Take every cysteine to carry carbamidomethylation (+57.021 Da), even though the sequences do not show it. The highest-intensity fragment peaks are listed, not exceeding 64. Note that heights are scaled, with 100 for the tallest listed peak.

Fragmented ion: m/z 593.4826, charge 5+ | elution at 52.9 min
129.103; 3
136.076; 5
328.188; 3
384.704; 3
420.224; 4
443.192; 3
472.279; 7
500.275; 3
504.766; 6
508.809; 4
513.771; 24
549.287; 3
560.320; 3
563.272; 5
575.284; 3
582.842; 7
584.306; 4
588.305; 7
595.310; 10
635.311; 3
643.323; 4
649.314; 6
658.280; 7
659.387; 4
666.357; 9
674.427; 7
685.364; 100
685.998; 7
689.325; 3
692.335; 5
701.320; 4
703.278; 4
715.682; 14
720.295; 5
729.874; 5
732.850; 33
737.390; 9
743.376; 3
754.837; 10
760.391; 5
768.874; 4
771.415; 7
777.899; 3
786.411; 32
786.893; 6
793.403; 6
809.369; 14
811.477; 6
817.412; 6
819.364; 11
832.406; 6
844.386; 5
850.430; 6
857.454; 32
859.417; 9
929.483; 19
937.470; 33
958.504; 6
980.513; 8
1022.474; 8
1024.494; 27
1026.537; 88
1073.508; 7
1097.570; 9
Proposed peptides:
#1 ANEQYNVAEEDKNFNEEQHASQLKK (confidence 0.90)
Calculated monoisotopic mass: 2962.3693 Da; Error: +2.5 ppm; Explained intensity: 10%; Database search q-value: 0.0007; Protein's organism: Toxoplasma gondii; Observed mass: 2962.377 Da; Order taken from the database: A1-Q4, Y5-N6, A8-K12, F14-Q18, A20-K25
Peak identities:
129.103; 3 = y1-H2O
136.076; 5 = immonium Y
328.188; 3 = ?
384.704; 3 = ?
420.224; 4 = ?
443.192; 3 = b4
472.279; 7 = ?
500.275; 3 = ?
504.766; 6 = ?
508.809; 4 = ?
513.771; 24 = ?
549.287; 3 = ?
560.320; 3 = ?
563.272; 5 = ?
575.284; 3 = ?
582.842; 7 = ?
584.306; 4 = ?
588.305; 7 = ?
595.310; 10 = ?
635.311; 3 = ?
643.323; 4 = ?
649.314; 6 = ?
658.280; 7 = ?
659.387; 4 = ?
666.357; 9 = ?
674.427; 7 = y6
685.364; 100 = ?
685.998; 7 = ?
689.325; 3 = ?
692.335; 5 = ?
701.320; 4 = ?
703.278; 4 = b6-NH3
715.682; 14 = y18+++
720.295; 5 = b6
729.874; 5 = y12++
732.850; 33 = ?
737.390; 9 = ?
743.376; 3 = ?
754.837; 10 = ?
760.391; 5 = ?
768.874; 4 = ?
771.415; 7 = ?
777.899; 3 = y13-H2O++
786.411; 32 = ?
786.893; 6 = y13++
793.403; 6 = ?
809.369; 14 = ?
811.477; 6 = y7
817.412; 6 = ?
819.364; 11 = b7
832.406; 6 = ?
844.386; 5 = ?
850.430; 6 = ?
857.454; 32 = ?
859.417; 9 = ?
929.483; 19 = ?
937.470; 33 = ?
958.504; 6 = ?
980.513; 8 = ?
1022.474; 8 = ?
1024.494; 27 = ?
1026.537; 88 = ?
1073.508; 7 = ?
1097.570; 9 = ?

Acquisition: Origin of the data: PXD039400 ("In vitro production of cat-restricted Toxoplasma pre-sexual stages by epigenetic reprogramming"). Species in the dataset: Homo sapiens and Toxoplasma gondii RH. Conditions of this sample: strain: RH AP2XII-1 mAID / AP2XI-2 mAID; material: infected human foreskin fibroblast cells; genotype: AP2XII-1 and AP2XI-2 conditional double knockdown (auxin-inducible degron); treatment: indole-3-acetic acid (AP2 depletion); time: 48 h; medium: DMEM with 10% fetal bovine serum. The enzyme used for digestion was trypsin. Mass spectrometer: Q Exactive HF.